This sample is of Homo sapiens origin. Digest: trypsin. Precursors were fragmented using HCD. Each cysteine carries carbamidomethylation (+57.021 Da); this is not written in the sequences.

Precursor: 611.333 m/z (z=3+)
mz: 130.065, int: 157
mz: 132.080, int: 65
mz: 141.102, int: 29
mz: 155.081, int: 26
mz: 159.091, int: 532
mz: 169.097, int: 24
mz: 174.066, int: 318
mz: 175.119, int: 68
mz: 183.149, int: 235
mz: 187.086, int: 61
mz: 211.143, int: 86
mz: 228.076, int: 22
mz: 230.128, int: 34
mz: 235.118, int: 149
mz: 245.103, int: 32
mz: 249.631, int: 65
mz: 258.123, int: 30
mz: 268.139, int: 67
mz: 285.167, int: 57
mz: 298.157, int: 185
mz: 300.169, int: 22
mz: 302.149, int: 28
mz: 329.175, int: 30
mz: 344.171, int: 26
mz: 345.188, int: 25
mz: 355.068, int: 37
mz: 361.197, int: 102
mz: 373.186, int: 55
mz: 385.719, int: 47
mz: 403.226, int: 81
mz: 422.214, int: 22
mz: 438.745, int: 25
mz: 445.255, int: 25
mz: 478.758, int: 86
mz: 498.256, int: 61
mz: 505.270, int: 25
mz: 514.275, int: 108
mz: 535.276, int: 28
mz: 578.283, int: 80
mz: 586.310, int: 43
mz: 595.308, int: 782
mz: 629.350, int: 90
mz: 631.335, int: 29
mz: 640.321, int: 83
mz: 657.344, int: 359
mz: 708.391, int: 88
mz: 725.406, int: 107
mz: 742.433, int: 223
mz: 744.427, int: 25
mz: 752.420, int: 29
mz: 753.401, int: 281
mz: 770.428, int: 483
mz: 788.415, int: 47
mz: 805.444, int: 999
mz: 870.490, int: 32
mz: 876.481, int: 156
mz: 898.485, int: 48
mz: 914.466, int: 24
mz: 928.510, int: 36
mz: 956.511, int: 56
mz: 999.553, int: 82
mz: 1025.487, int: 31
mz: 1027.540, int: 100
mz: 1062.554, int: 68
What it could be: {"QRPGFAIWAPLPHWR": "99%"}
Molecular formula: C89H126N26O17
Calculated monoisotopic mass: 1830.9794 Da
Explained intensity: 86%
Source protein: Putative uncharacterized protein CDRT15P3 (CDRT15P3, P0DPF6)
Protein's organism: Homo sapiens
Neutral mass: 1830.977 Da
Annotation: 175.119 y1 | 361.197 y2 | 498.256 y3 | 249.631 y3 2+ | 595.308 y4 | 298.157 y4 2+ | 708.391 y5 | 805.444 y6 | 403.226 y6 2+ | 876.481 y7 | 438.745 y7 2+ | 1062.554 y8 | 285.167 b2 | 586.310 b5 | 657.344 b6 | 329.175 b6 2+ | 770.428 b7 | 385.719 b7 2+ | 956.511 b8 | 478.758 b8 2+ | 1027.540 b9 | 514.275 b9 2+ | 344.171 y2-NH3 | 578.283 y4-NH3 | 788.415 y6-NH3 | 268.139 b2-NH3 | 422.214 b4-NH3 | 640.321 b6-NH3 | 752.420 b7-H2O | 753.401 b7-NH3 | 505.270 b9-H2O 2+ | 629.350 a6 | 742.433 a7 | 928.510 a8 | 999.553 a9 | 141.102 AP-CO internal | 155.081 PG internal | 169.097 AP internal | 183.149 PL-CO internal | 211.143 PL internal | 230.128 WA-CO internal | 235.118 PH internal | 258.123 WA internal | 300.169 IW internal | 302.149 PGF internal | 373.186 PGFA internal | 445.255 PLPH internal | 631.335 PLPHW internal | 159.091 immonium W